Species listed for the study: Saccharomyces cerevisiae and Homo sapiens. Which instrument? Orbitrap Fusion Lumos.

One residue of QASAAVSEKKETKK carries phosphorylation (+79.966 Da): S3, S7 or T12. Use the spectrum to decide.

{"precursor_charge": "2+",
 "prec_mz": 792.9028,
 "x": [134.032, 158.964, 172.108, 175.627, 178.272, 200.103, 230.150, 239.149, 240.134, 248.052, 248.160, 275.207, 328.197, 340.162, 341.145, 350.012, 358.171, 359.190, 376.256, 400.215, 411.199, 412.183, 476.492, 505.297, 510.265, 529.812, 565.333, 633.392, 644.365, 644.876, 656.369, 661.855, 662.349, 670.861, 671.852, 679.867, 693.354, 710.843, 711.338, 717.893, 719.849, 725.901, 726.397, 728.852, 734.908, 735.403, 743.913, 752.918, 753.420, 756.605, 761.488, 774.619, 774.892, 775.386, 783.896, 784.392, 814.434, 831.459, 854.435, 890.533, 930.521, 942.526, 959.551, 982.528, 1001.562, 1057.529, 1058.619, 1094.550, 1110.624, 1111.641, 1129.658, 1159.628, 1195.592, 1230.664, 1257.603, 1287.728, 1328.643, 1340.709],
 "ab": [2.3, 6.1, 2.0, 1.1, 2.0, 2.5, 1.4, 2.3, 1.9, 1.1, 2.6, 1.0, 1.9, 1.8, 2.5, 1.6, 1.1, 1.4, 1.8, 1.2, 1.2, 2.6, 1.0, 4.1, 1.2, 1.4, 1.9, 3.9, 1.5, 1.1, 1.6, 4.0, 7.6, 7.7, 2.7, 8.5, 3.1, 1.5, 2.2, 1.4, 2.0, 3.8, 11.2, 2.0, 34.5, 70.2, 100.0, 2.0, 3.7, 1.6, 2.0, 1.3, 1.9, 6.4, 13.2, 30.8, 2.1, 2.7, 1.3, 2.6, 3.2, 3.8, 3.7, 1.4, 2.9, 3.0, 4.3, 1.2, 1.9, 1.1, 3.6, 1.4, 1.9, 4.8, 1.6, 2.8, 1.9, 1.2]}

Fits S7, not S3: b4 at 358.171 and y8 at 1057.529. The assignment to S7 agrees with y4 at 505.297, y5 at 633.392 and y7 at 890.533, while the assignment to T12 does not. Site: S7. Peptide: QASAAVS[Phospho]EKKETKK.

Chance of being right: 99%
Marked peaks: 172.108 = a2 | 200.103 = b2 | 230.150 = internal-TK | 275.207 = y2 | 340.162 = b4-18 | 341.145 = b4-17 | 358.171 = b4 | 359.190 = internal-KET | 376.256 = y3 | 411.199 = b5-18 | 412.183 = b5-17 | 505.297 = y4 | 510.265 = b6-18 | 529.812 = y9-98^2 | 565.333 = y10-98^2 | 633.392 = y5 | 644.365 = y12-98^2 | 644.876 = y12-98^2 M+1 | 670.861 = b13-98^2 | 693.354 = y12^2 | 710.843 = b13-18^2 | 711.338 = b13-17^2 | 719.849 = b13^2 | 743.913 = parent-98^2 | 761.488 = y6 | 783.896 = parent-18^2 | 784.392 = parent-17^2 | 854.435 = b9-98 | 890.533 = y7 | 959.551 = y8-98 | 982.528 = b10-98 | 1057.529 = y8 | 1058.619 = y9-98 | 1129.658 = y10-98 | 1287.728 = y12-98 | 1340.709 = b13-98